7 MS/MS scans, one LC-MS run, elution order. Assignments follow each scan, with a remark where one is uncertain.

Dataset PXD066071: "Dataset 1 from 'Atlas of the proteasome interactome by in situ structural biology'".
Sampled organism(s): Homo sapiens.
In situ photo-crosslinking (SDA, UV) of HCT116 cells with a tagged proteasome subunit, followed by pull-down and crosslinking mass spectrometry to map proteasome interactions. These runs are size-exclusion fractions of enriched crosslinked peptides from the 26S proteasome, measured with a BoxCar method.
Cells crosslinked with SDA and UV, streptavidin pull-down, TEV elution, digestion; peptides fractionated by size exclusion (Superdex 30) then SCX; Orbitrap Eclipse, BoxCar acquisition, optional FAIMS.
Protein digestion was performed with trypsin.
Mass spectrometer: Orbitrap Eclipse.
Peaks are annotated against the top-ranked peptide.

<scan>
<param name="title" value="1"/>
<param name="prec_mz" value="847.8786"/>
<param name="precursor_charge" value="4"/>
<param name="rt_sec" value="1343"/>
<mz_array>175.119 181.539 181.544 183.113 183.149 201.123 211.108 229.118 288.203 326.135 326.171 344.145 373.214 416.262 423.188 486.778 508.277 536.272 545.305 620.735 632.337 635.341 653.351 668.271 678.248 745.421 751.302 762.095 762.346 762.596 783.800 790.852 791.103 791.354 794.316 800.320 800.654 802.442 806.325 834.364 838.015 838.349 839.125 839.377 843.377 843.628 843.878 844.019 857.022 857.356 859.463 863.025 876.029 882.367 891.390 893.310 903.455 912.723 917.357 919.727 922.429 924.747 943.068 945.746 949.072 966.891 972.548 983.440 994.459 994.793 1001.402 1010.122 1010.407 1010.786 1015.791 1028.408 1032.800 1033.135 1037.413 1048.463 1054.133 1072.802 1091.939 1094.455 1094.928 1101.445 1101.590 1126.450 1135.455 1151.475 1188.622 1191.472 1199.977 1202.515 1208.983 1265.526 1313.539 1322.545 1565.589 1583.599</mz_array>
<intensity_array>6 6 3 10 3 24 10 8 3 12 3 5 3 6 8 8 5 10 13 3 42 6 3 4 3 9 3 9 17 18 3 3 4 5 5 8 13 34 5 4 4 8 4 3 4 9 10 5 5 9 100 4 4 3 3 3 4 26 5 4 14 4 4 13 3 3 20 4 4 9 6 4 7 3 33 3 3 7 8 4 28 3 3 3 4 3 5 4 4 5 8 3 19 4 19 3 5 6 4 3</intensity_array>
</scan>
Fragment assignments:
175.119  y1
288.203  y2
416.262  y3
545.305  y4
632.337  y5
745.421  y6
373.214  y6²⁺
802.442  y7
859.463  y8
972.548  y9
486.778  y9²⁺
1101.590  y10
1188.622  y11
903.455  y17²⁺
912.723  y24³⁺
945.746  y25³⁺
983.440  y26³⁺
1015.791  y27³⁺
762.095  y27⁴⁺
1054.133  y28³⁺
790.852  y28⁴⁺
229.118  b2
344.145  b3
653.351  b6
1583.599  b13
1208.983  b21²⁺
1265.526  b22²⁺
1322.545  b24²⁺
211.108  b2-H2O
326.135  b3-H2O
423.188  b4-H2O
536.272  b5-H2O
635.341  b6-H2O
1565.589  b13-H2O
917.357  b16-H2O²⁺
966.891  b17-H2O²⁺
1010.407  b18-H2O²⁺
1091.939  b19-H2O²⁺
1135.455  b20-H2O²⁺
1199.977  b21-H2O²⁺
1313.539  b24-H2O²⁺
201.123  a2
843.377  p-H2O⁴⁺
843.628  p-NH3⁴⁺
326.171  int DPL
762.346  y27⁴⁺+i
762.596  y27⁴⁺+2i
791.103  y28⁴⁺+i
791.354  y28⁴⁺+2i
843.878  p-NH3⁴⁺+i
Proposed peptide: EVDPLVYNM(ox)SHEDPGNVSYSEIGGLSEQIR with a calcium ion in place of two protons (+37.947 Da); the site is not settled [0.90]
Organism: Homo sapiens

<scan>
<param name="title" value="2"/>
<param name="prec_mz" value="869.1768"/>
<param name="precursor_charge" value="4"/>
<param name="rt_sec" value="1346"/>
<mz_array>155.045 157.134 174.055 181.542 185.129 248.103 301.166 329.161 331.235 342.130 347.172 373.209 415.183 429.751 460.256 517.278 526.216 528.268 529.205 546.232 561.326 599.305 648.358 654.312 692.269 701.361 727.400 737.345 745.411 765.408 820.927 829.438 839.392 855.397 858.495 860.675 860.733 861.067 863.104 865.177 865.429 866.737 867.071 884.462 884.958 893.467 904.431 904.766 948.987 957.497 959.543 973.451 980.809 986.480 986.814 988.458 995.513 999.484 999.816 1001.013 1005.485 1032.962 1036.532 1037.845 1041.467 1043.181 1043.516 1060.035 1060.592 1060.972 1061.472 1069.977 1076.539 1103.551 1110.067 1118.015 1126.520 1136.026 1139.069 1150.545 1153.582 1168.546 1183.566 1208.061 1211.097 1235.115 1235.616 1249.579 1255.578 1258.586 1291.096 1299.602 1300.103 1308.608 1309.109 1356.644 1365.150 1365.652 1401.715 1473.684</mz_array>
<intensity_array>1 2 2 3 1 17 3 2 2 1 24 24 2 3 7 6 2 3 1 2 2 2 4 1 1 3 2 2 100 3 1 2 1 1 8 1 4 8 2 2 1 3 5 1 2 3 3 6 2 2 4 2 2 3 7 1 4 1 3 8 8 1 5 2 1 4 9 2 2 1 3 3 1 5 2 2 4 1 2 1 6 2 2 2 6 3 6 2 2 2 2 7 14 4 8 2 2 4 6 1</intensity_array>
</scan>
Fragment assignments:
331.235  y3
561.326  y5
648.358  y6
745.411  y7
373.209  y7²⁺
858.495  y8
429.751  y8²⁺
959.543  y9
1060.592  y10
1401.715  y13
701.361  y13²⁺
765.408  y14²⁺
829.438  y15²⁺
893.467  y16²⁺
957.497  y17²⁺
1001.013  y18²⁺
1036.532  y19²⁺
1110.067  y20²⁺
1153.582  y21²⁺
1235.115  y22²⁺
986.480  y26³⁺
1043.181  y28³⁺
248.103  b2
347.172  b3
460.256  b4
517.278  b5
1005.485  b9
1168.546  b10
1255.578  b11
1473.684  b13
1308.608  b23²⁺
1365.150  b24²⁺
727.400  y7-H2O
820.927  y15-NH3²⁺
884.462  y16-H2O²⁺
884.958  y16-NH3²⁺
948.987  y17-NH3²⁺
329.161  b3-H2O
988.458  b9-NH3
1150.545  b10-H2O
1249.579  b22-NH3²⁺
1299.602  b23-H2O²⁺
1300.103  b23-NH3²⁺
1356.644  b24-NH3²⁺
157.134  int LA-CO
185.129  int LA
342.130  int PED
415.183  int PSTE
528.268  int PSTEL
599.305  int PSTELA
986.814  y26³⁺+i
1043.516  y28³⁺+i
1235.616  y22²⁺+i
1309.109  b23²⁺+i
1365.652  b24²⁺+i
Proposed peptide: GW(kyn)VLGPNNYYSFASQQQKPEDTTIPSTELAK [0.90]
Precursor error: -0.2 ppm
Explained intensity: 76%
Organism: Homo sapiens

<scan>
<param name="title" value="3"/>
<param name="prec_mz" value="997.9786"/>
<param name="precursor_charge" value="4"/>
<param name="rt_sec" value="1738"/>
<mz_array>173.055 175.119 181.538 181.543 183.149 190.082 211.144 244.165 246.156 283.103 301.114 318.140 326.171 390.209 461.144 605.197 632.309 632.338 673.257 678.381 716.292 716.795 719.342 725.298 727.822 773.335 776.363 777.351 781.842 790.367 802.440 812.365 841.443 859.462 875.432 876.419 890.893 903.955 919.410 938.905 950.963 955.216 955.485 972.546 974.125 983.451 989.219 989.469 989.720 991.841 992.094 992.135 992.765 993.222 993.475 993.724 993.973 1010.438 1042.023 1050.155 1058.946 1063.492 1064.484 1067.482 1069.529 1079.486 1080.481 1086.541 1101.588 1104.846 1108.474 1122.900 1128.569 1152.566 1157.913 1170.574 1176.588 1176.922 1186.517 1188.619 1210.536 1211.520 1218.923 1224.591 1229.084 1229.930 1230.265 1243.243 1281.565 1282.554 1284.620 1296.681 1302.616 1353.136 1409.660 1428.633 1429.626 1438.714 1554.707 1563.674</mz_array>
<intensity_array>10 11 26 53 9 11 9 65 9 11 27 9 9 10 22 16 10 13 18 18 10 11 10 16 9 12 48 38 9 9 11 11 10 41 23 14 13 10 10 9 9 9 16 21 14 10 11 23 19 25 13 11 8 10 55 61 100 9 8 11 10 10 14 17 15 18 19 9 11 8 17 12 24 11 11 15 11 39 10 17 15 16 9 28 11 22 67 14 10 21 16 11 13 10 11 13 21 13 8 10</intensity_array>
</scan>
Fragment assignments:
175.119  y1
246.156  y2
632.309  y6
719.342  y7
776.363  y8
875.432  y9
1079.486  y11
1210.536  y12
1281.565  y13
1428.633  y14
919.410  y26³⁺
1042.023  b19²⁺
989.469  b27³⁺
993.222  p-H2O⁴⁺
993.475  p-NH3⁴⁺
993.724  p-NH3⁴⁺+i
993.973  p-NH3⁴⁺+2i
1080.481  y11+i
1429.626  y14+i
Proposed peptide: LNILDTLSKFSHDADPEVSYNSIFAMGM(ox)VGSGTNNAR with an M+1 precursor [0.75]; alternatively LNILDTLSKFSHDADPEVSYNSIFAM(ox)GMVGSGTNNAR with an M+1 precursor [0.15]
The fragments leave the site open.
Organism: Homo sapiens

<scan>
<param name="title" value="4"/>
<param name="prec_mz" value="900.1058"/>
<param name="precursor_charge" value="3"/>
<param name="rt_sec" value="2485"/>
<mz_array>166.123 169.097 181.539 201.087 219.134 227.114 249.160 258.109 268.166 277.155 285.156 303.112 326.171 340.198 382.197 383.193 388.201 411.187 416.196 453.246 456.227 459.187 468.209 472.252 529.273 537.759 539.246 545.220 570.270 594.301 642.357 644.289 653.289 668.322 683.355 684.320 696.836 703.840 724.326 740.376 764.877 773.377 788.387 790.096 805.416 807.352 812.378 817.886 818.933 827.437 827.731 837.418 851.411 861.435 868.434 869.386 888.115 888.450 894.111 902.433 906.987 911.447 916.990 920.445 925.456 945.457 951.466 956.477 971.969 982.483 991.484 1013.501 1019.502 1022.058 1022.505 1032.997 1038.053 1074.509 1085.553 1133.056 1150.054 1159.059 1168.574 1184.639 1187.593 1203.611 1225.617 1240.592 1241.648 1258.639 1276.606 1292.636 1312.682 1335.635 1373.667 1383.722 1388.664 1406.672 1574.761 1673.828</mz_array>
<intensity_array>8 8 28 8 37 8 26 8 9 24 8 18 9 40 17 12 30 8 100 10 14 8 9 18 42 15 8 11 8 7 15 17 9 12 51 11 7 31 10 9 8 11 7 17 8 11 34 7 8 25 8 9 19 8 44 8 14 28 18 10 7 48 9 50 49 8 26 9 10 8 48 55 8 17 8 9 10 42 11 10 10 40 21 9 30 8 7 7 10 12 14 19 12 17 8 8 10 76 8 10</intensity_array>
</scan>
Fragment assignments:
219.134  y2
382.197  y3
1292.636  y12
285.156  b4
416.196  b5
570.270  b7
683.355  b8
740.376  b9
868.434  b10
925.456  b11
1022.505  b12
1335.635  b15
1406.672  b16
1574.761  b18
1673.828  b19
851.411  b10-NH3
1388.664  b16-H2O
388.201  a5
268.166  int PGL
303.112  int GGGM
383.193  int PAVD
411.187  int PPTD
453.246  int PGLGQ
Proposed peptide: LGGGMPGLGQGPPTDAPAVDTAEQVYIS [0.99]
Precursor error: -0.0 ppm
Explained intensity: 32%
Organism: Homo sapiens

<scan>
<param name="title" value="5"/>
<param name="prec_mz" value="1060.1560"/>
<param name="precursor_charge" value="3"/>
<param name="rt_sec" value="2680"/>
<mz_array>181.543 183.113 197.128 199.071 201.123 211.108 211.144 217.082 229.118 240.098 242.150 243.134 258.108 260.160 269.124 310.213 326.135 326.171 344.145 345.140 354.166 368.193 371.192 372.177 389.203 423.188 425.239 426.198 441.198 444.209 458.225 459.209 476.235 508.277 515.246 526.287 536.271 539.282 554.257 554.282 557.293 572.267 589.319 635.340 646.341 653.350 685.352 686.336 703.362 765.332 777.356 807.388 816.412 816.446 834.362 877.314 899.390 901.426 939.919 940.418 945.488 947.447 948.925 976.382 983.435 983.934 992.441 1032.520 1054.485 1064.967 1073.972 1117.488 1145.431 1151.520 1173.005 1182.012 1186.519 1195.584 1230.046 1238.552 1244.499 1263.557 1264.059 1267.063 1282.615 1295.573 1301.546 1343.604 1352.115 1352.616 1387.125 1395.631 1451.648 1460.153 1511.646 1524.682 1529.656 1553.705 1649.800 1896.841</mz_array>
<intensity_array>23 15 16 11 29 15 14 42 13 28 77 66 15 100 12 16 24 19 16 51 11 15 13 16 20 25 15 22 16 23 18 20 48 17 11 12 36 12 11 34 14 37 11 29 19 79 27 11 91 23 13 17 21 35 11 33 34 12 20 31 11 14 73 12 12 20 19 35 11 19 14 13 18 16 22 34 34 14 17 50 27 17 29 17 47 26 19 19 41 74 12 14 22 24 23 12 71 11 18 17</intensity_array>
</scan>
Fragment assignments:
260.160  y2
389.203  y3
476.235  y4
589.319  y5
646.341  y6
703.362  y7
816.446  y8
945.488  y9
1032.520  y10
1195.584  y11
1282.615  y12
1649.800  y16
1263.557  y23²⁺
229.118  b2
344.145  b3
441.198  b4
554.282  b5
653.350  b6
816.412  b7
1529.656  b13
765.332  b13²⁺
899.390  b16²⁺
1896.841  b17
948.925  b17²⁺
992.441  b18²⁺
1073.972  b19²⁺
1117.488  b20²⁺
1182.012  b21²⁺
1238.552  b22²⁺
1267.063  b23²⁺
1295.573  b24²⁺
1352.115  b25²⁺
1395.631  b26²⁺
1460.153  b27²⁺
242.150  y2-H2O
243.134  y2-NH3
371.192  y3-H2O
372.177  y3-NH3
458.225  y4-H2O
459.209  y4-NH3
685.352  y7-H2O
686.336  y7-NH3
211.108  b2-H2O
326.135  b3-H2O
423.188  b4-H2O
536.271  b5-H2O
635.340  b6-H2O
1511.646  b13-H2O
939.919  b17-H2O²⁺
940.418  b17-NH3²⁺
983.435  b18-H2O²⁺
983.934  b18-NH3²⁺
1064.967  b19-H2O²⁺
1173.005  b21-H2O²⁺
1230.046  b22-NH3²⁺
1343.604  b25-NH3²⁺
1387.125  b26-NH3²⁺
1451.648  b27-NH3²⁺
201.123  a2
526.287  a5
1054.485  p-NH3³⁺
199.071  int SE-H2O
211.144  int PL
217.082  int SE
240.098  int EQ-H2O
258.108  int EQ
269.124  int PGN
310.213  int PLV
326.171  int DPL
345.140  int SEQ
368.193  int PGNV
425.239  int VDPL
1264.059  y23²⁺+i
1352.616  b25²⁺+i
Proposed peptide: EVDPLVYNMSHEDPGNVSYSEIGGLSEQI [0.99]
Precursor error: +0.4 ppm
Explained intensity: 82%
Organism: Homo sapiens

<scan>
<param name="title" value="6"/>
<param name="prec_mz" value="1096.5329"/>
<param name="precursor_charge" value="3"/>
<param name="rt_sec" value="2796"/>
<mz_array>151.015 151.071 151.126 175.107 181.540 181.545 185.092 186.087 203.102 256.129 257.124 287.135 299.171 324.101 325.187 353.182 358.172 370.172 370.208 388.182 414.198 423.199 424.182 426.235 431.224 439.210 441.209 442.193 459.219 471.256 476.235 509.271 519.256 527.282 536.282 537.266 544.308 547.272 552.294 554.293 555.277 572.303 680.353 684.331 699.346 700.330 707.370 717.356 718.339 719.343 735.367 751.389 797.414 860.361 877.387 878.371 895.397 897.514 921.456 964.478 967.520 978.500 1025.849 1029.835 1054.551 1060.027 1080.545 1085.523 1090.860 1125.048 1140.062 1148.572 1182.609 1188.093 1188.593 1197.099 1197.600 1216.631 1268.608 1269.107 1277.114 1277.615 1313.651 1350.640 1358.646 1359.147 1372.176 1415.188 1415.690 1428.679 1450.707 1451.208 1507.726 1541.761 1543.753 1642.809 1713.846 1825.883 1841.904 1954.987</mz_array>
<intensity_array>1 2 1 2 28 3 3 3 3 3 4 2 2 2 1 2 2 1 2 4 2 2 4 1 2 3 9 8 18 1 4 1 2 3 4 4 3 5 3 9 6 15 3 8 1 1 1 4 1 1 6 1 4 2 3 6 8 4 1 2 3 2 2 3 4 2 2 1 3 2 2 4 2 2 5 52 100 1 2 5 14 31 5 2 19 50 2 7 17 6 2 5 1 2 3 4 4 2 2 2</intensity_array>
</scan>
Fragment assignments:
476.235  y4
547.272  y5
684.331  y6
797.414  y7
967.520  y9
1054.551  y10
1182.609  y11
1313.651  y12
1428.679  y13
1541.761  y14
1642.809  y15
1713.846  y16
1841.904  y17
921.456  y17²⁺
1954.987  y18
1148.572  y20²⁺
1197.099  y21²⁺
1277.114  y22²⁺
1358.646  y23²⁺
1415.188  y24²⁺
1450.707  y25²⁺
1507.726  y26²⁺
203.102  b2
388.182  b4
459.219  b5
572.303  b6
735.367  b7
895.397  b8
1140.062  y20-NH3²⁺
1188.093  y21-H2O²⁺
1188.593  y21-NH3²⁺
1268.608  y22-NH3²⁺
185.092  b2-H2O
256.129  b3-H2O
370.172  b4-H2O
441.209  b5-H2O
442.193  b5-NH3
554.293  b6-H2O
555.277  b6-NH3
717.356  b7-H2O
718.339  b7-NH3
877.387  b8-H2O
878.371  b8-NH3
175.107  a2
431.224  a5
544.308  a6
707.370  a7
1090.860  p-NH3³⁺
186.087  int AN
257.124  int ANA
287.135  int TAN
299.171  int NAI
324.101  int YC(cam)
358.172  int TANA
370.208  int ANAI
1197.600  y21²⁺+i
1269.107  y22-NH3²⁺+i
1277.615  y22²⁺+i
1359.147  y23²⁺+i
1415.690  y24²⁺+i
1451.208  y25²⁺+i
Proposed peptide: TTANAIYC(cam)PP(ox)K(succ)LQATLDMQSGIIHAAEEK [0.85]; alternatively another sequence or form [0.15]
Precursor error: -2.5 ppm
Explained intensity: 83%
Organism: Homo sapiens

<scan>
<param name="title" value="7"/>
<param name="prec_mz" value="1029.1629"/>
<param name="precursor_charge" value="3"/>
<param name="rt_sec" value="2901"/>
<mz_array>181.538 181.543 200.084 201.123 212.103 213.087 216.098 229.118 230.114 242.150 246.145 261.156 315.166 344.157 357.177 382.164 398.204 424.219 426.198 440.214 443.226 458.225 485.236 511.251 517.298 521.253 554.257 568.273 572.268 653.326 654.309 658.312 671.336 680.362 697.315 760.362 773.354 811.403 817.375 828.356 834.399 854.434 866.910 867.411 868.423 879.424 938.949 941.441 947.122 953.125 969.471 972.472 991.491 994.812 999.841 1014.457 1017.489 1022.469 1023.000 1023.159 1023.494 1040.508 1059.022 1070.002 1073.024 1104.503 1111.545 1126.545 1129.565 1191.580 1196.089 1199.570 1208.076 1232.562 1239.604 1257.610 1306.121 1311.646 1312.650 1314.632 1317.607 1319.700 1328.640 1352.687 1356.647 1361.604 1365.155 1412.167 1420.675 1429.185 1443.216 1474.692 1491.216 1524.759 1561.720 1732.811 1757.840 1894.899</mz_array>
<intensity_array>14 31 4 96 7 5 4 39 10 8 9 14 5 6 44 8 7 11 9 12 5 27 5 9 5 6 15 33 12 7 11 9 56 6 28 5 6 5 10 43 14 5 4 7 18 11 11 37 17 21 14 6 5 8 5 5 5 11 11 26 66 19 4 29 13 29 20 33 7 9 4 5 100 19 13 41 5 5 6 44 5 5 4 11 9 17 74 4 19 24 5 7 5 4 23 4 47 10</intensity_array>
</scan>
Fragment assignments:
261.156  y2
424.219  y3
511.251  y4
568.273  y5
697.315  y6
828.356  y7
941.441  y8
1104.503  y9
1232.562  y10
1361.604  y11
1474.692  y12
1561.720  y13
1757.840  y15
879.424  y15²⁺
1070.002  y17²⁺
1126.545  y18²⁺
1208.076  y19²⁺
1257.610  y20²⁺
1314.632  y21²⁺
1365.155  y22²⁺
1429.185  y23²⁺
953.125  y23³⁺
229.118  b2
357.177  b3
458.225  b4
572.268  b5
671.336  b6
834.399  b7
1328.640  b10
1524.759  b12
991.491  b16²⁺
1073.024  b17²⁺
1129.565  b18²⁺
1199.570  y19-NH3²⁺
1306.121  y21-NH3²⁺
1356.647  y22-NH3²⁺
1420.675  y23-NH3²⁺
440.214  b4-H2O
554.257  b5-H2O
653.326  b6-H2O
654.309  b6-NH3
817.375  b7-NH3
854.434  b14-NH3²⁺
201.123  a2
1023.159  p-H2O³⁺
1023.494  p-NH3³⁺
212.103  int QT-H2O
216.098  int TN
230.114  int QT
242.150  int IQ
315.166  int TNV
344.157  int QTN
443.226  int QTNV
Proposed peptide: DIQTNVYIK(succ)H(ox)PVSLEQYLMEGSYNK [0.85]; alternatively another sequence or form [0.15]
Precursor error: -2.6 ppm
Explained intensity: 76%
Organism: Homo sapiens